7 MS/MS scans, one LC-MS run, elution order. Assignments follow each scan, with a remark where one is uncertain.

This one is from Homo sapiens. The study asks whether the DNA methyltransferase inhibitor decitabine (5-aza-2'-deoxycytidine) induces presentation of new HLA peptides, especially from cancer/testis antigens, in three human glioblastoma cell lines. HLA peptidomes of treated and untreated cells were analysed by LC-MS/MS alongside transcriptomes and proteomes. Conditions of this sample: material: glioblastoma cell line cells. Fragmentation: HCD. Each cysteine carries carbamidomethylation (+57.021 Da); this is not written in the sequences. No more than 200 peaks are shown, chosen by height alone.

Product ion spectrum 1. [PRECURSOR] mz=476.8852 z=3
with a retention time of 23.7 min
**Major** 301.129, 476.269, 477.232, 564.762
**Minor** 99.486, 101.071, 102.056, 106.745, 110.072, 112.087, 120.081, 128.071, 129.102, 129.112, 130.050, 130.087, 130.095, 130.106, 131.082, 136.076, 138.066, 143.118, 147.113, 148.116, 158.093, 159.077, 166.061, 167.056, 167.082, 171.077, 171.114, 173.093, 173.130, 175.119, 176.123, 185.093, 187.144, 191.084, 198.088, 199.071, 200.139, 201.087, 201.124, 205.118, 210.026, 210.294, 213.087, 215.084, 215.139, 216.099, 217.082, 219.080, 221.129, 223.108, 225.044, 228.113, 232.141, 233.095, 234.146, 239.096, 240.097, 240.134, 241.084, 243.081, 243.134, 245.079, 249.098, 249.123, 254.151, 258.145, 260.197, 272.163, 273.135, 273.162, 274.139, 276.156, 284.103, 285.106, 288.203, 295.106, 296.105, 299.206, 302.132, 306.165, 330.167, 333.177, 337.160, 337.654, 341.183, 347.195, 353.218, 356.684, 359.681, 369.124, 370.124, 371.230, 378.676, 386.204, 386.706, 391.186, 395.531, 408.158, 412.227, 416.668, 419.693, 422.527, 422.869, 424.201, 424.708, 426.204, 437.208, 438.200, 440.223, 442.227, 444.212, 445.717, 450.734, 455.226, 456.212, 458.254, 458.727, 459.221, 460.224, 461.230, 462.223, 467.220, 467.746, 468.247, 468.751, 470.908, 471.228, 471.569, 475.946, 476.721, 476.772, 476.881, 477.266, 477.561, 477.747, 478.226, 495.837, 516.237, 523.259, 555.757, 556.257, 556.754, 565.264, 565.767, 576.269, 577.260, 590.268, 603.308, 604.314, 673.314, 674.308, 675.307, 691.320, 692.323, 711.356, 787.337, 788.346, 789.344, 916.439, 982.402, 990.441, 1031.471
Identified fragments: y1 +K (147.113) | y2 +E (276.156) | y3 +G (333.177) | y4 +E (462.223) | y5 +N (576.269) | y6 +P (673.314) | y6^2 (337.160) | y7 +N(+0.98) (788.346) | y8 +K (916.439) | y8^2 (458.727) | y9 +D (1031.471) | y9^2 (516.237) | y10^2 +P (564.762) | y11^3 +H (422.527) | b2 +YH (301.129) | b6^2 (378.676) | b10^2 (577.260) | y1-H2O (129.102) | y1-NH3 (130.087) | y2-H2O (258.145) | y4-H2O (444.212) | y10-H2O^2 (555.757) | y10-NH3^2 (556.257) | a2 (273.135) | internal-PDK (341.183) | internal-KN(+0.98)PN (455.226) | internal-PDKN(+0.98) (456.212) | E immonium (102.056) | H immonium (110.072) | Y immonium (136.076) | y1 13C (148.116) | a2 13C (274.139) | b2 13C (302.132) | y10-NH3^2 13C (556.754) | y10^2 13C (565.264) | y10^2 13C2 (565.767) | y7 13C (789.344)
Best match: YHPDKN(+0.98)PNEGEK
Confidence: more likely than not
Lower-ranked matches: YHPDKNPN(+0.98)EGEK [less likely]
The fragments leave the site open.
Protein match: DnaJ homolog subfamily A member 1 (DNAJA1, P31689)

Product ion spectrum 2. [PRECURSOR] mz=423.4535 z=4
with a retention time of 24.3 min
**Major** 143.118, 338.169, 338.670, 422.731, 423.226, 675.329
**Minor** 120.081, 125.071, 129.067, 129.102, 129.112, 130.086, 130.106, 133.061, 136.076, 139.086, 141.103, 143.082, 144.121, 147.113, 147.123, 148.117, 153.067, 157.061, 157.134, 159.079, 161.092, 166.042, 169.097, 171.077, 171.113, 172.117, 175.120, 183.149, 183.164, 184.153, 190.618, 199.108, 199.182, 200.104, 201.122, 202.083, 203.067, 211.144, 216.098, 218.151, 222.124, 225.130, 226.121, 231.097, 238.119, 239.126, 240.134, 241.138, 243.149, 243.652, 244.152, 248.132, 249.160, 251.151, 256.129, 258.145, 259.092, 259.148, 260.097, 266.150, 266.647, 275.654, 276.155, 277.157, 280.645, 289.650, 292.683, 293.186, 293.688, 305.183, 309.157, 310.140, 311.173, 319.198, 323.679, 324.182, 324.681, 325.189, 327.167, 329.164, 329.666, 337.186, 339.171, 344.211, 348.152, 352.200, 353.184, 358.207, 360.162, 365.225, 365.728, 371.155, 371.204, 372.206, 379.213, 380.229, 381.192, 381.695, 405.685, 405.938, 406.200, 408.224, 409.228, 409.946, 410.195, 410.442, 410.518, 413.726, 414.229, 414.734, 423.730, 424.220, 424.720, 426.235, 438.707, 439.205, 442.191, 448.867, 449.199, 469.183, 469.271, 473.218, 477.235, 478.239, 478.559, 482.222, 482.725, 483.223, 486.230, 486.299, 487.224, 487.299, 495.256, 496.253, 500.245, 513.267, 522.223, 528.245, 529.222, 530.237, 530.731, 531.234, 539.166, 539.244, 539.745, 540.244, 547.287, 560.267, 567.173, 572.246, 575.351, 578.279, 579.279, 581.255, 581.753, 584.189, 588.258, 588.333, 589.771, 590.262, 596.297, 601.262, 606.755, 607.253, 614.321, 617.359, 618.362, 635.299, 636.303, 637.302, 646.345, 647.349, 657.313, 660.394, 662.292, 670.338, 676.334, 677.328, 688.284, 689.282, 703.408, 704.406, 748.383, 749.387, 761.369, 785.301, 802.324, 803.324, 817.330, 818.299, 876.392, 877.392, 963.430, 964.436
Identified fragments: y1 +K (147.113) | y2 +E (276.155) | y4 +RD (547.287) | y5 +V (646.345) | y5^2 (323.679) | y6 +D (761.369) | y6^2 (381.192) | y7^2 +D (438.707) | y8 +S (963.430) | y8^2 (482.222) | y9^2 +N (539.244) | y10^2 +T (589.771) | y13^3 +PAS (478.559) | b2 +EK (258.145) | b4 +PA (426.235) | b5 +S (513.267) | b6 +T (614.321) | y1-H2O (129.102) | y1-NH3 (130.086) | y8-H2O^2 (473.218) | y9-H2O^2 (530.237) | y9-NH3^2 (530.731) | y10-NH3^2 (581.255) | b2-H2O (240.134) | b3-H2O (337.186) | b3-NH3 (338.169) | b3-H2O^2 (169.097) | b4-H2O (408.224) | b5-H2O (495.256) | b5-H2O^2 (248.132) | b6-H2O (596.297) | internal-NS (202.083) | internal-SD (203.067) | internal-TN (216.098) | internal-PAS-H2O (238.119) | internal-PAS (256.129) | internal-DVR (371.204) | internal-DDVR (486.230) | internal-VRDE (500.245) | R immonium (129.112) | y1-H2O 13C (130.106) | y1 13C (148.117) | b2-H2O 13C (241.138) | b2 13C (259.148) | y2 13C (277.157) | y5^2 13C (324.182) | y5^2 13C2 (324.681) | b3-NH3 13C (339.171) | internal-DVR 13C (372.206) | y6^2 13C (381.695) | b4-H2O 13C (409.228) | y7^2 13C (439.205) | y8^2 13C (482.725) | y8^2 13C2 (483.223) | y9-NH3^2 13C (531.234) | y9^2 13C (539.745) | y9^2 13C2 (540.244) | y10-NH3^2 13C (581.753) | y5 13C (647.349) | y8 13C (964.436)
Best match: EKPASTNSDDVRDEK
Confidence: almost certain
Lower-ranked matches: none
Formula: C67H111N21O30
Bond coverage: 11 of 14
Protein match: Glucose-6-phosphate 1-dehydrogenase (G6PD, P11413)

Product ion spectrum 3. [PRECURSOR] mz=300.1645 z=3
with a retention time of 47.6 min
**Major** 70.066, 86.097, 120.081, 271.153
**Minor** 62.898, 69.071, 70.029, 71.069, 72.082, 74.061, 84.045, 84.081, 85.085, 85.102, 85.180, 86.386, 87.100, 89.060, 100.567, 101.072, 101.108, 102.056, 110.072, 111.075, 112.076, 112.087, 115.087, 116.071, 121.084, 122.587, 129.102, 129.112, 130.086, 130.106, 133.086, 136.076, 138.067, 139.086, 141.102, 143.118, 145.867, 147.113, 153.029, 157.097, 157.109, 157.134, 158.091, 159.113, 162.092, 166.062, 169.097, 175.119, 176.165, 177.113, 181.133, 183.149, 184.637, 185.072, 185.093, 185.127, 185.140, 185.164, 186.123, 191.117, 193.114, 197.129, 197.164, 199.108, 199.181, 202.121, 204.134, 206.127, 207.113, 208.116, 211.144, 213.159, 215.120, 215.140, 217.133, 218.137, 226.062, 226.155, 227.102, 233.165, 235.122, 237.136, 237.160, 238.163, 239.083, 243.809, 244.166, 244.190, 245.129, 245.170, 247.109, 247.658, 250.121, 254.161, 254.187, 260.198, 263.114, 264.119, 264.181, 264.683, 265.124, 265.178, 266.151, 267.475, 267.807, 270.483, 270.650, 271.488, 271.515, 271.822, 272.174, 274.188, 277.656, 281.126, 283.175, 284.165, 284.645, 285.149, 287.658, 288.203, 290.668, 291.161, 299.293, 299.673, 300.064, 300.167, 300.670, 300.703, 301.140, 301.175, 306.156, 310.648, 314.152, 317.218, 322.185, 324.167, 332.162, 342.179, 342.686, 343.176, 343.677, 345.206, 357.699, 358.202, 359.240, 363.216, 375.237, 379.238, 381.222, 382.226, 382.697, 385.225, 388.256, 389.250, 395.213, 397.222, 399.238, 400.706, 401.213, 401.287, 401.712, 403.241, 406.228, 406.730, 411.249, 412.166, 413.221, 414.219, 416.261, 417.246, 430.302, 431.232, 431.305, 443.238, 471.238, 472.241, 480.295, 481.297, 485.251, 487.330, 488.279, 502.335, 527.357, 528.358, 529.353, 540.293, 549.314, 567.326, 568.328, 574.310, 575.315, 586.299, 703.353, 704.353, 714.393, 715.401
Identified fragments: y1 +K (147.113) | y1^2 (74.061) | y2 +P (244.166) | y2^2 (122.587) | y3 +H (381.222) | y3^2 (191.117) | y4 +V (480.295) | y5 +S (567.326) | y5^2 (284.165) | y6 +F (714.393) | y6^2 (357.699) | y7^2 +P (406.228) | y7^3 (271.153) | b2 +SP (185.093) | b3 +F (332.162) | y1-H2O (129.102) | y1-NH3 (130.086) | y2-H2O (226.155) | y3-H2O (363.216) | y5-H2O (549.314) | y7-H2O^2 (397.222) | b3-H2O (314.152) | a2 (157.097) | internal-PF-CO (217.133) | internal-VH (237.136) | internal-PF (245.129) | internal-SVH-H2O (306.156) | internal-SVH (324.167) | internal-PFSV (431.232) | internal-FSVH (471.238) | P immonium (70.066) | V immonium (72.082) | K-NH3 immonium (84.081) | K immonium (101.108) | H immonium (110.072) | F immonium (120.081) | P immonium 13C (71.069) | K-NH3 immonium 13C (85.085) | H immonium 13C (111.075) | F immonium 13C (121.084) | y1-H2O 13C (130.106) | internal-PF-CO 13C (218.137) | y2 13C (245.170) | y7^3 13C (271.488) | y7^3 13C2 (271.822) | y6^2 13C (358.202) | y3 13C (382.226) | y7^2 13C (406.730) | internal-FSVH 13C (472.241) | y4 13C (481.297) | y5 13C (568.328) | y6 13C (715.401)
Best match: SPFSVHPK
Confidence: almost certain
Lower-ranked matches: none
Formula: C42H63N11O11
Bond coverage: 7 of 7
Protein match: DNA primase small subunit (PRIM1, P49642)

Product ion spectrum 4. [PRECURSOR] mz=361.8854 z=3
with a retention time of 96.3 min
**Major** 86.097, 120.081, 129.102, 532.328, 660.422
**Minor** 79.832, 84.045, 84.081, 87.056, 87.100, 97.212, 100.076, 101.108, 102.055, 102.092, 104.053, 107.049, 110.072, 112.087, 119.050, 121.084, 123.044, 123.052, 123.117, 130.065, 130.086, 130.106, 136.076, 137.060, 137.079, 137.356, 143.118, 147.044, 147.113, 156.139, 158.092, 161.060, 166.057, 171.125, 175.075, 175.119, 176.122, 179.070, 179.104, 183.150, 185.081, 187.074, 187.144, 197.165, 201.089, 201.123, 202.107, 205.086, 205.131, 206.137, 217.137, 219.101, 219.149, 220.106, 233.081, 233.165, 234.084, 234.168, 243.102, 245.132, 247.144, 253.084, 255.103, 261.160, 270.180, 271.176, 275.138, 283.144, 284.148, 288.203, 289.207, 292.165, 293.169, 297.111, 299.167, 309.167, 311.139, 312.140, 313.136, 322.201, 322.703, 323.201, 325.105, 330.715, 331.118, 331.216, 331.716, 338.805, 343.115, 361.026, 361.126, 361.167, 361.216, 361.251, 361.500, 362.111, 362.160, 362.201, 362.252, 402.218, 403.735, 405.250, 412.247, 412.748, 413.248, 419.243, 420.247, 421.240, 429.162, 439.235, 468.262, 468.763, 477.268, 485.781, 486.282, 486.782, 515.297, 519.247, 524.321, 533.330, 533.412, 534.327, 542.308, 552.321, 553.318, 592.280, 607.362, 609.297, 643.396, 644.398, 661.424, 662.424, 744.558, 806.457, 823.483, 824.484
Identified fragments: y1 +R (175.119) | y2 +L (288.203) | y3 +M (419.243) | y4 +L (532.328) | y5 +K (660.422) | y5^2 (330.715) | y6 +Y (823.483) | y6^2 (412.247) | y7^2 +F (485.781) | b2 +IF (261.160) | b4 +YK (552.321) | y1-NH3 (158.092) | y2-NH3 (271.176) | y3-NH3 (402.218) | y4-NH3 (515.297) | y5-NH3 (643.396) | y5-NH3^2 (322.201) | y6-NH3 (806.457) | y6-NH3^2 (403.735) | y7-NH3^2 (477.268) | a2 (233.165) | a4 (524.321) | internal-LM-CO (217.137) | internal-LM (245.132) | internal-FY-CO (283.144) | internal-YK (292.165) | internal-FY (311.139) | internal-YKL (405.250) | internal-FYK (439.235) | K-NH3 immonium (84.081) | L/I immonium (86.097) | K immonium (101.108) | M immonium (104.053) | R-NH3 immonium (112.087) | F immonium (120.081) | Y immonium (136.076) | L/I immonium 13C (87.100) | F immonium 13C (121.084) | Y immonium 13C (137.079) | y1 13C (176.122) | a2 13C (234.168) | internal-FY-CO 13C (284.148) | y2 13C (289.207) | internal-YK 13C (293.169) | internal-FY 13C (312.140) | y5-NH3^2 13C (322.703) | y5^2 13C (331.216) | y5^2 13C2 (331.716) | y6^2 13C (412.748) | y6^2 13C2 (413.248) | y3 13C (420.247) | y7^2 13C (486.282) | y7^2 13C2 (486.782) | y4 13C (533.330) | y5-NH3 13C (644.398) | y5 13C (661.424) | y5 13C2 (662.424) | y6 13C (824.484)
Best match: IFYKLMLR
Confidence: almost certain
Lower-ranked matches: none
Formula: C53H86N12O10S
Bond coverage: 7 of 7
Protein match: Epoxide hydrolase 1 (EPHX1, P07099)

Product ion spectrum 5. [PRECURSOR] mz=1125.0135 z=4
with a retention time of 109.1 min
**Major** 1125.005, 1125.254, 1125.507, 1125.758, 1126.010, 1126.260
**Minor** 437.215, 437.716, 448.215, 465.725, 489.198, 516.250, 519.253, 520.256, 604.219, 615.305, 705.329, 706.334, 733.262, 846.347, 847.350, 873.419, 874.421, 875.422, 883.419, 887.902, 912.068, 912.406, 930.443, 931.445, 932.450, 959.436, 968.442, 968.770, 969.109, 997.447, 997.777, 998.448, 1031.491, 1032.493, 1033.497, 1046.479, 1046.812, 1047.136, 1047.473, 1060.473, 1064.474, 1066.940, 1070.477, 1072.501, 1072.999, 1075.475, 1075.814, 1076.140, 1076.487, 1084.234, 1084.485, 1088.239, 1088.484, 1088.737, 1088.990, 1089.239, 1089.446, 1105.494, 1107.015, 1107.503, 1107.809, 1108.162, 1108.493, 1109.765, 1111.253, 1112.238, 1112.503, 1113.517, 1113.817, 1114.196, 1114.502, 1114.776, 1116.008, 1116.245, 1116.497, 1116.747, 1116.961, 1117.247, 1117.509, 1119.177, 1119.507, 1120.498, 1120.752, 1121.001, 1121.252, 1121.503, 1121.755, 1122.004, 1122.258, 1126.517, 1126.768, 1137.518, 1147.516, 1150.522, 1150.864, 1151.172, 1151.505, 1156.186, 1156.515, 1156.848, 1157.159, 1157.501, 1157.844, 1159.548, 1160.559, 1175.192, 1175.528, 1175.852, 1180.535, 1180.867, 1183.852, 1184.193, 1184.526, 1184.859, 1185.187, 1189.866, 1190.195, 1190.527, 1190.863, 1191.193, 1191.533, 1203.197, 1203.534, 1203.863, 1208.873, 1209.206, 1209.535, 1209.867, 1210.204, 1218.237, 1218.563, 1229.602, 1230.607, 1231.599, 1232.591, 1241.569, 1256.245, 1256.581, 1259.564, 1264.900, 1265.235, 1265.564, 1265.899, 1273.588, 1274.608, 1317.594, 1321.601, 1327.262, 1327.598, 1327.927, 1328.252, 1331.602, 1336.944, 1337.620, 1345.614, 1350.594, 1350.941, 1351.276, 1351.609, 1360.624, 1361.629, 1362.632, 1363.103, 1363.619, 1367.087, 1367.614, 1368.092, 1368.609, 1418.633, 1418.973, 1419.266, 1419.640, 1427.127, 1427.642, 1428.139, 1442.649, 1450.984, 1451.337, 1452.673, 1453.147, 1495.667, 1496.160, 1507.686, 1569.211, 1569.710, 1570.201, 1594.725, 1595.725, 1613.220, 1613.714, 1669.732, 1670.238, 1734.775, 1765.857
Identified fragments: y4 (448.215) | y5 +A (519.253) | y6 +W (705.329) | y8 +PA (873.419) | y8^2 (437.215) | y9 +G (930.443) | y9^2 (465.725) | y10 +T (1031.491) | y10^2 (516.250) | y11 +Q (1159.548) | y12 +N (1273.588) | y13 +S (1360.624) | y14 +F (1507.686) | y15 +S (1594.725) | y26^2 (1427.127) | y36^3 (1336.944) | y39^4 +PDE (1088.239) | b4 (489.198) | b5 +D (604.219) | b6 +E (733.262) | b7 +I (846.347) | b8 +L (959.436) | b9 +E (1088.484) | b11 +KD (1331.602) | b23^2 (1367.087) | b25^3 +GI (968.442) | b26^2 +S (1495.667) | b26^3 (997.447) | b27^2 +F (1569.211) | b27^3 (1046.479) | b28^3 +S (1075.475) | b29^2 +N (1669.732) | b30^3 +Q (1156.186) | b31^3 +T (1189.866) | b32^3 +G (1208.873) | b34^3 +PA (1264.900) | b36^3 +WA (1350.594) | y26-NH3^2 (1418.633) | b9-H2O (1070.477) | b12-H2O (1442.649) | a8 (931.445) | precursor-H2O^4 (1120.498) | precursor-NH3^4 (1120.752) | precursor^4 (1125.005) | y8^2 13C (437.716) | y5 13C (520.256) | y6 13C (706.334) | b7 13C (847.350) | y8 13C (874.421) | y8 13C2 (875.422) | a8 13C (932.450) | b25^3 13C (968.770) | b25^3 13C2 (969.109) | b26^3 13C (997.777) | y10 13C (1032.493) | y10 13C2 (1033.497) | b27^3 13C (1046.812) | b28^3 13C (1075.814) | b28^3 13C2 (1076.140) | precursor-NH3^4 13C (1121.001) | precursor-NH3^4 13C2 (1121.252) | precursor-NH3^4 13C3 (1121.503) | precursor^4 13C (1125.254) | precursor^4 13C2 (1125.507) | precursor^4 13C3 (1125.758) | b30^3 13C (1156.515) | b30^3 13C2 (1156.848) | y11 13C (1160.559) | b31^3 13C (1190.195) | b31^3 13C2 (1190.527) | b31^3 13C3 (1190.863) | b32^3 13C (1209.206) | b32^3 13C2 (1209.535) | b32^3 13C3 (1209.867) | b34^3 13C (1265.235) | b34^3 13C2 (1265.564) | b34^3 13C3 (1265.899) | y13 13C (1361.629) | y13 13C2 (1362.632) | b26^2 13C (1496.160) | b27^2 13C (1569.710) | b27^2 13C2 (1570.201) | y15 13C (1595.725) | b29^2 13C (1670.238)
Best match: FPDEDEILEKDEALEDEDNKKDDGISFSNQTGPAWAGSER
Confidence: almost certain
Lower-ranked matches: none
Formula: C191H286N50O76
Bond coverage: 21 of 39
Protein match: Eukaryotic translation initiation factor 2 subunit 2 (EIF2S2, P20042)

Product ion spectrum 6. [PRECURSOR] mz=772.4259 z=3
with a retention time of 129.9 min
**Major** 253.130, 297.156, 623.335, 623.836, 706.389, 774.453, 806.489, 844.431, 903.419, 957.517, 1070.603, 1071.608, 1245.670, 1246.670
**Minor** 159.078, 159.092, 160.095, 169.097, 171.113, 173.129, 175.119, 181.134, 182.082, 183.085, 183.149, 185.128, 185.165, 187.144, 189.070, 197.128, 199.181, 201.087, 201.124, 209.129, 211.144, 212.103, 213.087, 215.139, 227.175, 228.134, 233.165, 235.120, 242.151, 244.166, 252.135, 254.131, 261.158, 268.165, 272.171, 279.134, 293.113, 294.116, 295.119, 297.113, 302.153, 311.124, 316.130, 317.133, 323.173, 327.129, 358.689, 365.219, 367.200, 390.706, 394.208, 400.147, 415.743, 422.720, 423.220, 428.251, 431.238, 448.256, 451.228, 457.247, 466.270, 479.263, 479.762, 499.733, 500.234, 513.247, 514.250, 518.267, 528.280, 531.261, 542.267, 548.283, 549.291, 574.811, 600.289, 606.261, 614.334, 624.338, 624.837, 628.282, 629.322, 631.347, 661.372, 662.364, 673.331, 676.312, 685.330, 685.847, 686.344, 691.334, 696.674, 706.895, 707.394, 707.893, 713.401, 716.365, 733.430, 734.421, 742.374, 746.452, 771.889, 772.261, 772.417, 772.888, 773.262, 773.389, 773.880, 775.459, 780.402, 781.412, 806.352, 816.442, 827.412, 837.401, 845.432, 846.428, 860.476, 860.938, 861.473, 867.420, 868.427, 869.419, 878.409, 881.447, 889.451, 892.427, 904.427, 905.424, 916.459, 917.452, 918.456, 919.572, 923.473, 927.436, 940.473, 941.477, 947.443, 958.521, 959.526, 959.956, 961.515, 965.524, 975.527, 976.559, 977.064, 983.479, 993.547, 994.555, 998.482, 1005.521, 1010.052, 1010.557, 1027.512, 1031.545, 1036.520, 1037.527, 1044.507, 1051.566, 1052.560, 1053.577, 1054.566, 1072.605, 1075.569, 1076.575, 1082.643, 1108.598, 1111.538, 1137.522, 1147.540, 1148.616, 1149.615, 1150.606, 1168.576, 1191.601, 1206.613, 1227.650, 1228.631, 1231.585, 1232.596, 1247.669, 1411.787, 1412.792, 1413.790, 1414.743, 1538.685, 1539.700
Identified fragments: y2 +PH (253.130) | y4 +PY (513.247) | y7 +PGL (780.402) | y7^2 (390.706) | y8 +T (881.447) | y10 +GL (1051.566) | y11 +P (1148.616) | y11^2 (574.811) | y12 +P (1245.670) | y12^2 (623.335) | y20^2 (1010.052) | b2 +PA (169.097) | b3 +Q (297.156) | b4 +P (394.208) | b6 +PG (548.283) | b8 +PA (716.365) | b9 +Q (844.431) | b10 +I (957.517) | b11 +L (1070.603) | y2-H2O (235.120) | y12-H2O (1227.650) | y12-H2O^2 (614.334) | b6-NH3 (531.261) | b9-NH3 (827.412) | b11-NH3 (1053.577) | a9 (816.442) | internal-GL (171.113) | internal-LP-CO (183.149) | internal-LT-CO (187.144) | internal-LT-H2O (197.128) | internal-IL-CO (199.181) | internal-LP (211.144) | internal-LT (215.139) | internal-IL (227.175) | internal-QI (242.151) | internal-PPG (252.135) | internal-PGL (268.165) | internal-QPP (323.173) | internal-LPPG (365.219) | internal-PGPAQ (451.228) | internal-PPGLT (466.270) | internal-PGLPY (528.280) | y2 13C (254.131) | y4 13C (514.250) | b6 13C (549.291) | y12^2 13C (623.836) | y12^2 13C2 (624.338) | y12^2 13C3 (624.837) | y7 13C (781.412) | b9 13C (845.432) | b9 13C2 (846.428) | b10 13C (958.521) | b10 13C2 (959.526) | y20^2 13C (1010.557) | y10 13C (1052.560) | b11 13C (1071.608) | b11 13C2 (1072.605) | y11 13C (1149.615) | y12 13C (1246.670) | y12 13C2 (1247.669)
Best match: PAQPPGPAQILPPGLTPGLPYPH
Confidence: almost certain
Lower-ranked matches: none
Formula: C110H167N27O28
Bond coverage: 14 of 22
Protein match: Serrate RNA effector molecule homolog (SRRT, Q9BXP5)

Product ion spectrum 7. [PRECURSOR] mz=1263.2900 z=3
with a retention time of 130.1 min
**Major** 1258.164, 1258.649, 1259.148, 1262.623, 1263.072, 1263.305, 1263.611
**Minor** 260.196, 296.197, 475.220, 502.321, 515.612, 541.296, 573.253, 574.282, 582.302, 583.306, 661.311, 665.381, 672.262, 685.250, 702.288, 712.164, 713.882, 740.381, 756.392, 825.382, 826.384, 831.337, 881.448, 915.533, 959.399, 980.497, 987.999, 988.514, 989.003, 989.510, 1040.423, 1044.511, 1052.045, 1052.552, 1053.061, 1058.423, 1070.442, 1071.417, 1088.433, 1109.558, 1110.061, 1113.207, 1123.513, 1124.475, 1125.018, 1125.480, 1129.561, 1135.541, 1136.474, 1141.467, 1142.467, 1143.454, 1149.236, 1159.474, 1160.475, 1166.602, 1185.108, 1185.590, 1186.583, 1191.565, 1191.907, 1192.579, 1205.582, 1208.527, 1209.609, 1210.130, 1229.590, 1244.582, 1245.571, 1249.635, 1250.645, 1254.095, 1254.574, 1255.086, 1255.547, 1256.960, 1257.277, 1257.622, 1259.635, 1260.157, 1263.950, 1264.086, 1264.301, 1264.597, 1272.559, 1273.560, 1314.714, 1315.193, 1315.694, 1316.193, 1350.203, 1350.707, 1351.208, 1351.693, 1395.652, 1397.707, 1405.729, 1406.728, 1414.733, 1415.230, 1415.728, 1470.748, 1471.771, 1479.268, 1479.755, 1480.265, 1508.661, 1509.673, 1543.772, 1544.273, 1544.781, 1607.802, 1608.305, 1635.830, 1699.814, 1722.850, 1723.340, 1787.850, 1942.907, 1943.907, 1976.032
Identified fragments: y2 +LK (260.196) | y4 +EL (502.321) | y5 +Y (665.381) | y7 +HL (915.533) | y13 (1471.771) | y17^2 (987.999) | y18^2 +K (1052.045) | y19^2 +D (1109.558) | y21^2 +SL (1209.609) | y22^2 +P (1258.164) | y23^2 +L (1314.714) | y24^2 +A (1350.203) | y25^2 +E (1414.733) | y28^2 +EEQ (1607.802) | b5 (573.253) | b6 +E (702.288) | b7 +E (831.337) | b8 +Q (959.399) | b9 +E (1088.433) | b10 +A (1159.474) | b11 +L (1272.559) | y22-NH3^2 (1249.635) | y25-H2O^2 (1405.729) | b9-H2O (1070.442) | b9-NH3 (1071.417) | b10-H2O (1141.467) | b10-NH3 (1142.467) | b11-NH3 (1255.547) | precursor-H2O^3 (1256.960) | precursor-NH3^3 (1257.277) | internal-PSLDK (541.296) | y18^2 13C (1052.552) | y18^2 13C2 (1053.061) | y19^2 13C (1110.061) | b10 13C (1160.475) | b11 13C (1273.560) | y24^2 13C (1350.707) | y24^2 13C2 (1351.208) | y25^2 13C (1415.230) | y25^2 13C2 (1415.728) | y28^2 13C (1608.305)
Best match: TLENDEEQEALPSLDKPGWYSQGNAVHLYELLK isolated at M+1
Confidence: more likely than not
Lower-ranked matches: TLENDEEQEALPSLDKPGWYSQGN(+0.98)AVHLYELLK [less likely]; TLENDEEQEALPSLDKPGWYSQ(+0.98)GNAVHLYELLK [less likely]
Protein match: 5'-nucleotidase domain-containing protein 1 (NT5DC1, Q5TFE4)